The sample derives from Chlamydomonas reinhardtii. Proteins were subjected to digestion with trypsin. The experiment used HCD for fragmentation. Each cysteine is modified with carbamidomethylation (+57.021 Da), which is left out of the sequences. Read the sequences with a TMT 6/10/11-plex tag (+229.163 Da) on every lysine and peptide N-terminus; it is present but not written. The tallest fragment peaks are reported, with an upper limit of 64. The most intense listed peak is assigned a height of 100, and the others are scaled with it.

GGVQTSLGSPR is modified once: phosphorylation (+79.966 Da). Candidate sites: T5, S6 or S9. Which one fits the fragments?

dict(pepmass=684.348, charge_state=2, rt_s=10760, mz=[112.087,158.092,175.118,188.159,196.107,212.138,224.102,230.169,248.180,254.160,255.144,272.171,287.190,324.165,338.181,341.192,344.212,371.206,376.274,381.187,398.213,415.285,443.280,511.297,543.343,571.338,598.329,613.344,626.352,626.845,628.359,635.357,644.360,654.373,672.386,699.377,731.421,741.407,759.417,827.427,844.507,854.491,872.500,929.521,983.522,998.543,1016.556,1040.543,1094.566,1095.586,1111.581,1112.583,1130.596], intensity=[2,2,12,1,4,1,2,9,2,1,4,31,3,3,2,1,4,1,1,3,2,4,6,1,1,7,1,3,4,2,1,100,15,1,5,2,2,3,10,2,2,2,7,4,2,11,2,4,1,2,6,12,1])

The answer is S9, corresponding to GGVQTSLGS(+79.97)PR. The site that agrees with b6 at 759.417, b7 at 872.500 and b8 at 929.521 is S9 and not S6. b5 at 672.386, b6 at 759.417 and b7 at 872.500 will fit S9 but will not fit T5.

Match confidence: confident
Assignments: imm(R-NH3) = 112.087; y1-NH3 = 158.092; y1 = 175.118; cleaved tag = 230.169; y2-H2O = 254.160; y2-NH3 = 255.144; y2 = 272.171; b1 = 287.190; y3-H3PO4 = 341.192; b2 = 344.212; y4-H3PO4 = 398.213; a3 = 415.285; b3 = 443.280; y5-H3PO4 = 511.297; a4 = 543.343; b4 = 571.338; y6-H3PO4 = 598.329; p-H3PO4++ = 635.357; b5-H2O = 654.373; b5 = 672.386; y7-H3PO4 = 699.377; a6 = 731.421; b6-H2O = 741.407; b6 = 759.417; y8-H3PO4 = 827.427; a7 = 844.507; b7-H2O = 854.491; b7 = 872.500; b8 = 929.521; y10-H3PO4 = 983.522; b9-H3PO4 = 998.543; b10-H3PO4 = 1095.586